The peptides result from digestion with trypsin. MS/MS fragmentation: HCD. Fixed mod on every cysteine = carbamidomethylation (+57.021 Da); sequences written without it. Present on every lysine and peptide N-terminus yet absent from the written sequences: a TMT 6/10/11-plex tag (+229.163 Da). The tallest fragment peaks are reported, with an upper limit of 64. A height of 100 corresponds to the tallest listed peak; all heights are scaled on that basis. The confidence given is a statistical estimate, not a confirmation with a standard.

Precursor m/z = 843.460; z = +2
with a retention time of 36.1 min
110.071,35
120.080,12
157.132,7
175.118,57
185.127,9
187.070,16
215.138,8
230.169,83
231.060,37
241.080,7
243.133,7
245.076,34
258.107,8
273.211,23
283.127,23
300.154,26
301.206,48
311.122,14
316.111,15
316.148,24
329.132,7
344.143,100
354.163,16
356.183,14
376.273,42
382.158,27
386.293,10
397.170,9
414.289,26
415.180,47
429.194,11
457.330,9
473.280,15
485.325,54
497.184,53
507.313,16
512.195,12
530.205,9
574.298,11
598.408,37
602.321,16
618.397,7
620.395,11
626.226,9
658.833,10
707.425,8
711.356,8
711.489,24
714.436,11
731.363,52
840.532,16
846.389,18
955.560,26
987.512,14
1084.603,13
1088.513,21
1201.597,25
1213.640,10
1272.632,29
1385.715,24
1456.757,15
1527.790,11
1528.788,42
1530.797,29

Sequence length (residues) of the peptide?
13 residues.

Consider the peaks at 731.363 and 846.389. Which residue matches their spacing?
The observed gap, 115.026, agrees with the residue mass of aspartate (D), 115.027.

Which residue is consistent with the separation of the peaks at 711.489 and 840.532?
Gap: 129.043 | Match: glutamate (E) | Residue mass: 129.043

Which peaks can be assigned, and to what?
{"y(1) +R": 175.118, "y(4) +QAV": 473.280, "y(5) +E": 602.321, "y(6) +E": 731.363, "y(7) +D": 846.389, "y(9) +LE": 1088.513, "y(10) +L": 1201.597, "y(11) +A": 1272.632, "y(12) +L": 1385.715, "b(1) +A": 301.206, "b(2) +L": 414.289, "b(3) +A": 485.325, "b(4) +L": 598.408, "b(5) +L": 711.489, "b(6) +E": 840.532, "b(7) +D": 955.560, "b(8) +E": 1084.603, "b(9) +E": 1213.640, "a(1)": 273.211, "a(2)": 386.293, "a(3)": 457.330, "int LA-28": 157.132, "int LA": 185.127, "int LE-28": 215.138, "int LE": 243.133, "int ED": 245.076, "int EQ": 258.107, "intact tag": 230.169}

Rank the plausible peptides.
ALALLEDEEQAVR 0.99

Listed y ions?
y1, y4, y5, y6, y7, y9, y10, y11 and y12.